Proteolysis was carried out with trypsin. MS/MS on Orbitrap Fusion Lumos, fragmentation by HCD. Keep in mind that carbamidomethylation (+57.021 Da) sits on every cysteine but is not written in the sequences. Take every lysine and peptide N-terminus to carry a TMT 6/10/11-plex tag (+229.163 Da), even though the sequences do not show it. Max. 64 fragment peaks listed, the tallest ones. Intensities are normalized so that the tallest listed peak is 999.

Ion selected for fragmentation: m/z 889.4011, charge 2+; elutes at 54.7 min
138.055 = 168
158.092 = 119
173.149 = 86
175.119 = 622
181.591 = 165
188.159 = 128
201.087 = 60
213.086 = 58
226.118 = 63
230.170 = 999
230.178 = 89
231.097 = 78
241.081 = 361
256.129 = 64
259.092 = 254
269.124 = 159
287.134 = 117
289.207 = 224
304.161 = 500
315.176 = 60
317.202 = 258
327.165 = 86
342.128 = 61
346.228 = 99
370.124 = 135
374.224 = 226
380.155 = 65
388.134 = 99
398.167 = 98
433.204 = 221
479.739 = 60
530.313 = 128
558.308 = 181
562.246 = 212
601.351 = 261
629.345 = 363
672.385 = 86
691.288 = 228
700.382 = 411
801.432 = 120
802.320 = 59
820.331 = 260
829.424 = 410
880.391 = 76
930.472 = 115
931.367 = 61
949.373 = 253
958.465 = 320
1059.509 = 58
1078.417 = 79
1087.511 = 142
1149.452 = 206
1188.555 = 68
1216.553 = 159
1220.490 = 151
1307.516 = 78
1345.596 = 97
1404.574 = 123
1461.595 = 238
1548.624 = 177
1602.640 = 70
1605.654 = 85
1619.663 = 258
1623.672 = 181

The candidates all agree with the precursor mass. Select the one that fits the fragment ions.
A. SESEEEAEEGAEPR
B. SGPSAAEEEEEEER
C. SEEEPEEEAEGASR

Candidate B: SGPSAAEEEEEEER. Matched b and y fragment ions: 3 for A, 23 for B and 3 for C.

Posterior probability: 0.99
Labelled peaks: 175.119 -> y1+, 304.161 -> y2+, 433.204 -> y3+, 562.246 -> y4+, 691.288 -> y5+, 820.331 -> y6+, 949.373 -> y7+, 1078.417 -> y8+, 1149.452 -> y9+, 1220.490 -> y10+, 1307.516 -> y11+, 1404.574 -> y12+, 1461.595 -> y13+, 317.202 -> b1+, 374.224 -> b2+, 558.308 -> b4+, 629.345 -> b5+, 700.382 -> b6+, 829.424 -> b7+, 958.465 -> b8+, 1087.511 -> b9+, 1216.553 -> b10+, 1345.596 -> b11+, 158.092 -> y1-NH3+, 287.134 -> y2-NH3+, 802.320 -> y6-H2O+, 931.367 -> y7-H2O+, 289.207 -> a1+, 346.228 -> a2+, 530.313 -> a4+, 601.351 -> a5+, 672.385 -> a6+, 801.432 -> a7+, 930.472 -> a8+, 1059.509 -> a9+, 1188.555 -> a10+, 880.391 -> p-H2O++, 201.087 -> int AE, 231.097 -> int EE-CO, 241.081 -> int EE-H2O, 256.129 -> int PSA, 259.092 -> int EE, 327.165 -> int PSAA, 370.124 -> int EEE-H2O, 388.134 -> int EEE, 230.170 -> intact tag